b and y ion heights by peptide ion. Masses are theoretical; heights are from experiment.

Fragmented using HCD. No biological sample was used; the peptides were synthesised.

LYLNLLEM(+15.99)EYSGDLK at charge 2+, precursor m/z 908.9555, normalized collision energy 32
147.11	12	y_1
260.20	27	y_2
277.15	100	b_2
375.22	5	y_3
390.24	19	b_3
432.25	18	y_4
479.71	1	y_8(2+)
504.28	31	b_4
519.28	35	y_5
600.78	2	y_10(2+)
617.37	17	b_5
657.32	2	y_11(2+)
682.34	28	y_6
730.45	3	b_6
770.88	2	y_13(2+)
811.38	21	y_7
958.42	24	y_8
1087.46	46	y_9
1200.55	47	y_10
1313.63	16	y_11
1427.67	18	y_12
1540.76	8	y_13

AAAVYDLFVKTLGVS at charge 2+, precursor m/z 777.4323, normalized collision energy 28
106.05	3	y_1
143.08	22	b_2
205.12	15	y_2
214.12	100	b_3
262.14	9	y_3
313.19	60	b_4
375.22	5	y_4
476.25	13	b_5
539.80	2	b_10(2+)
539.81	2	y_10(2+)
590.32	5	b_11(2+)
591.28	13	b_6
604.37	45	y_6
670.88	1	y_12(2+)
675.38	4	b_13(2+)
703.43	32	y_7
704.36	12	b_7
724.91	1	b_14(2+)
850.50	40	y_8
851.43	14	b_8
950.50	13	b_9
963.59	17	y_9
1078.59	29	b_10
1078.61	29	y_10
1179.64	10	b_11
1241.68	45	y_11
1292.72	5	b_12
1340.75	5	y_12
1349.75	17	b_13
1411.78	1	y_13

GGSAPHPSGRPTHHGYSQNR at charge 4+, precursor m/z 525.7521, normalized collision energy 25
115.05	6	b_2
202.08	13	b_3
273.12	8	b_4
370.17	2	b_5
431.20	20	y_7(2+)
459.56	5	b_14(3+)
504.25	3	y_4
531.93	25	y_14(3+)
532.92	4	b_16(3+)
577.61	16	y_15(3+)
604.62	4	b_18(3+)
609.96	100	y_16(3+)
620.30	13	b_13(2+)
633.64	11	y_17(3+)
662.65	30	y_18(3+)
724.34	9	y_6
797.39	36	y_14(2+)

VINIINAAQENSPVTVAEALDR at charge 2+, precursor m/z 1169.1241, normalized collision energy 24
175.12	15	y_1
213.16	4	b_2
290.15	30	y_2
327.20	51	b_3
403.23	23	y_3
440.29	92	b_4
474.27	34	y_4
553.37	42	b_5
579.31	1	y_11(2+)
603.31	28	y_5
636.33	2	y_12(2+)
667.41	19	b_6
674.35	100	y_6
738.45	56	b_7
773.42	20	y_7
809.49	36	b_8
874.46	41	y_8
892.94	7	y_17(2+)
937.55	20	b_9
949.48	8	y_18(2+)
973.53	2	y_9
1006.03	3	y_19(2+)
1063.05	8	y_20(2+)
1066.59	27	b_10
1070.58	77	y_10
1157.62	44	y_11
1180.63	11	b_11
1267.66	30	b_12
1271.66	51	y_12
1400.70	49	y_13
1463.79	7	b_14
1528.76	49	y_14
1599.80	58	y_15
1663.90	7	b_16
1670.83	26	y_16
1734.94	4	b_17
1784.88	47	y_17
1863.98	2	b_18
1897.96	14	y_18
1935.02	1	b_19

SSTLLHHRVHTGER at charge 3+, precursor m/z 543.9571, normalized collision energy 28
175.07	9	b_2
175.12	31	y_1
389.20	12	b_4
427.73	21	y_7(2+)
462.23	15	y_4
466.76	14	b_8(2+)
496.26	76	y_8(2+)
564.79	100	y_9(2+)
621.33	92	y_10(2+)
639.35	11	b_6
677.88	53	y_11(2+)
728.40	60	y_12(2+)

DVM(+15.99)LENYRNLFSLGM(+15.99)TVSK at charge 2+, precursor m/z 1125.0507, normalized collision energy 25
234.14	63	y_2
333.21	41	y_3
362.14	80	b_3
434.26	54	y_4
638.32	100	y_6
749.85	36	b_12(2+)
751.40	45	y_7
823.42	64	y_14(2+)
838.43	71	y_8
887.94	43	y_15(2+)
1067.54	100	y_18(2+)
1151.52	48	b_9
1264.60	44	b_10
1411.67	94	b_11
1611.78	62	b_13

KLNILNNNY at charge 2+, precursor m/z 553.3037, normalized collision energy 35
182.08	68	y_1
242.19	13	b_2
291.70	4	b_5(2+)
296.12	20	y_2
348.72	2	b_6(2+)
356.23	29	b_3
405.75	14	b_7(2+)
410.17	7	y_3
462.77	5	b_8(2+)
469.31	100	b_4
524.21	2	y_4
582.40	68	b_5
637.29	2	y_5
696.44	28	b_6
810.48	26	b_7
924.53	13	b_8

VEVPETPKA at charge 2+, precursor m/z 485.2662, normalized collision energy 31
218.15	4	y_2
229.12	100	b_2
315.20	35	y_3
321.68	21	y_6(2+)
328.19	5	b_3
371.21	4	y_7(2+)
416.25	12	y_4
545.29	3	y_5
642.35	77	y_6
741.41	30	y_7
870.46	8	y_8

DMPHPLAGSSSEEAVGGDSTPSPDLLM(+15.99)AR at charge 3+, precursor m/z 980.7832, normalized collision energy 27
175.12	4	y_1
246.16	3	y_2
393.19	7	y_3
416.22	11	y_7(2+)
481.19	5	b_4
506.28	5	y_4
508.27	29	y_9(2+)
558.79	4	y_10(2+)
605.26	4	b_12(2+)
619.36	6	y_5
669.79	16	b_13(2+)
691.32	4	b_6
705.30	31	b_14(2+)
754.84	11	b_15(2+)
762.36	6	b_7
766.37	3	y_15(2+)
783.35	5	b_16(2+)
811.86	3	b_17(2+)
819.38	3	b_8
831.44	22	y_7
869.37	6	b_18(2+)
906.41	5	b_9
912.89	3	b_19(2+)
918.47	9	y_8
963.41	7	b_20(2+)
993.45	4	b_10
1015.52	100	y_9
1080.48	2	b_11
1116.57	9	y_10
1203.60	11	y_11
1209.52	5	b_12
1318.63	4	y_12
1338.56	9	b_13
1375.65	7	y_13
1409.60	15	b_14
1432.67	19	y_14
1508.67	13	b_15
1565.69	2	b_16
1737.74	2	b_18
1824.77	2	b_19
1925.82	2	b_20

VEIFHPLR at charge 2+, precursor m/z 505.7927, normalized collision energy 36
175.12	25	y_1
229.12	77	b_2
261.66	23	y_4(2+)
288.20	4	y_2
335.20	11	y_5(2+)
342.20	9	b_3
385.26	100	y_3
391.74	6	y_6(2+)
456.26	4	y_7(2+)
522.31	58	y_4
626.33	1	b_5
669.38	76	y_5
782.47	58	y_6
911.51	25	y_7